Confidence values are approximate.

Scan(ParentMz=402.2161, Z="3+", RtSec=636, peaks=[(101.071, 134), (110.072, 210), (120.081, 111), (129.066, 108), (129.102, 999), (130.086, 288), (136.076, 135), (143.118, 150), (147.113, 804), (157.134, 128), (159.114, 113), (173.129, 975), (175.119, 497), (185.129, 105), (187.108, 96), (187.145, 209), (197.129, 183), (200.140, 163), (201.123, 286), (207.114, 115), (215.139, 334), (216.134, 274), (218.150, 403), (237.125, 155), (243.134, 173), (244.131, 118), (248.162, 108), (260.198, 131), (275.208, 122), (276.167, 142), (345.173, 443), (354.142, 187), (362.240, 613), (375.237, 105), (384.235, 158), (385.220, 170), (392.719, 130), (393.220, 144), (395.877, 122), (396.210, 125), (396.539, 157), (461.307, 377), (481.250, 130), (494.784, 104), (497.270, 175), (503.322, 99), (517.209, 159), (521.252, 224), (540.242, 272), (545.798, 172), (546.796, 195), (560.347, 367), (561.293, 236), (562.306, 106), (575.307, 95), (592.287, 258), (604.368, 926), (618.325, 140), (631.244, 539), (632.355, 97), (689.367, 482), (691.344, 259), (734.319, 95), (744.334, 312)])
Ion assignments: 147.113 = y1 +K, 275.208 = y2 +K, 362.240 = y3 +S, 461.307 = y4 +V, 494.784 = y8^2, 354.142 = b3 +DTH, 517.209 = b4 +Y, 631.244 = b5 +N, 744.334 = b6 +L, 129.102 = y1-H2O, 130.086 = y1-NH3, 521.252 = b9-NH3^2, 396.210 = p-H2O^3, 396.539 = p-NH3^3, 110.072 = H immonium, 136.076 = Y immonium
Ranked matches:
  DTHYNLVSKK	secure
Molecular formula: C53H85N15O17
Theoretical neutral mass: 1203.6248 Da
Intensity explained: 34%
Bonds covered: 8 of 9
Order taken from the database: D1-T2

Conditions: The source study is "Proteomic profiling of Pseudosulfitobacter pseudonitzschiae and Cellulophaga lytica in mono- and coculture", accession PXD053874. The study's record names Cellulophaga lytica and Pseudosulfitobacter pseudonitzschiae. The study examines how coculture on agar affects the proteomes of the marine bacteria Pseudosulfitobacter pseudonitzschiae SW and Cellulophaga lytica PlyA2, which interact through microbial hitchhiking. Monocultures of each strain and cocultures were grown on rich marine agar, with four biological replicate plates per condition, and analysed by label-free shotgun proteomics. Sample conditions: material: cells from agar colonies; medium: RMAR agar (1.2% agar). Proteins were cut into peptides with trypsin. Peptides were fragmented with HCD and the spectra were recorded on Orbitrap Exploris 480.